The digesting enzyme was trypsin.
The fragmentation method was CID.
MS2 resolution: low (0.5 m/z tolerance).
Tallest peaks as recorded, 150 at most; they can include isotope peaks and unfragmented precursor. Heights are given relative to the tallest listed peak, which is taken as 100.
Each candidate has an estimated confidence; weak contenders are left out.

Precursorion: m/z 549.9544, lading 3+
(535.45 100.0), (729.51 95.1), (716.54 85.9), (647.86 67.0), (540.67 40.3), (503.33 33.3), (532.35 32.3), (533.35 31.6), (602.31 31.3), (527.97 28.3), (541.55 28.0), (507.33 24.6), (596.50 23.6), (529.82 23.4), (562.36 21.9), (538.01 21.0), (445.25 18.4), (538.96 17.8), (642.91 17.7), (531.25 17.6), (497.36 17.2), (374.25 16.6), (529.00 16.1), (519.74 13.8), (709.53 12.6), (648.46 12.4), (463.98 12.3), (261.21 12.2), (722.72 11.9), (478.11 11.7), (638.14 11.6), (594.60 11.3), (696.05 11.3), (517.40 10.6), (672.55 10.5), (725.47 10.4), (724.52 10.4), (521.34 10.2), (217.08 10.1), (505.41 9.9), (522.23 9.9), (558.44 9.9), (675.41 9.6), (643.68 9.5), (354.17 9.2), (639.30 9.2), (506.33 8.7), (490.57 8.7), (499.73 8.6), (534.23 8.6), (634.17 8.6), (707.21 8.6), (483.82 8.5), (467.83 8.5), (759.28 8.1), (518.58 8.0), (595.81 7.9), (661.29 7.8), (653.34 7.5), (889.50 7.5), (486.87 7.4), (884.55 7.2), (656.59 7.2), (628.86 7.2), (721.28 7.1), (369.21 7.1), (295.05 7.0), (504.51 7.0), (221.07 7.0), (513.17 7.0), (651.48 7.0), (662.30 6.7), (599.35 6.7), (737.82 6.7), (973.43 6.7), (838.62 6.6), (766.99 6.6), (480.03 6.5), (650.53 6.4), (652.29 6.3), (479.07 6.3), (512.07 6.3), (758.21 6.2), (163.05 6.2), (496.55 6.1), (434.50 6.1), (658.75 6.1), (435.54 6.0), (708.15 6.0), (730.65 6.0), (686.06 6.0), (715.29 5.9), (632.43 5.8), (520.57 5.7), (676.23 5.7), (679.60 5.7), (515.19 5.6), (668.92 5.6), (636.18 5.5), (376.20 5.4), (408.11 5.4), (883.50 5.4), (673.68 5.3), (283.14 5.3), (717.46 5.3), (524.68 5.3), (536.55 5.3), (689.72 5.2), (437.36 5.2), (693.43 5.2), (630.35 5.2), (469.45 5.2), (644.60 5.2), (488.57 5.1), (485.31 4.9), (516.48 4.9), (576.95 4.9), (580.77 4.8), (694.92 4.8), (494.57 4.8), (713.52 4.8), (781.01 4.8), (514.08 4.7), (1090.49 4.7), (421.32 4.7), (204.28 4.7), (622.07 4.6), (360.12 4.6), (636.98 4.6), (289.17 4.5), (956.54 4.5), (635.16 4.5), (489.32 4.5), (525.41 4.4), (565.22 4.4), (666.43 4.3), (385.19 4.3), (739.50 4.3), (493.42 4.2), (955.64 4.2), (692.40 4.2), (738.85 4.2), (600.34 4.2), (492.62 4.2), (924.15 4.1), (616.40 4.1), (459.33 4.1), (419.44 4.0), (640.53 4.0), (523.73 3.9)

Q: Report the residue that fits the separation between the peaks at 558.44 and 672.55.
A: For a gap of 114.11, the match is asparagine (N), with residue mass 114.04.

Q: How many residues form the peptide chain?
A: It contains 15 residues.

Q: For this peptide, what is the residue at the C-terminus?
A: That is lysine (K).

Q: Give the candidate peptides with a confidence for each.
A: (carb)-FYPHTSISNLAGIGK (prob. 0.85)

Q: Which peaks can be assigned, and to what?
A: 354.17 [b2]; 374.25 [y4]; 445.25 [y5 or b7²⁺]; 531.25 [y11²⁺]; 558.44 [y6]; 602.31 [b10²⁺]; 638.14 [b11²⁺]; 647.86 [y13²⁺]; 672.55 [y7]; 673.68 [y7 13C]; 722.72 [b13²⁺]; 729.51 [y14²⁺]; 759.28 [y8 or b6-NH3]; 889.50 [b7]; 1090.49 [b9]

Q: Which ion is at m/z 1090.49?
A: The signal at m/z 1090.49 corresponds to b9, namely the first 9 residues (FYPHTSISN), charge 1+.

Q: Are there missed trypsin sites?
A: There are none.

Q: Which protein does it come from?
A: Surfactin synthase subunit 1 (srfAA, P27206), residues 21 to 35.

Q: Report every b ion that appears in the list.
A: b2, b7, b9, b10, b11 and b13.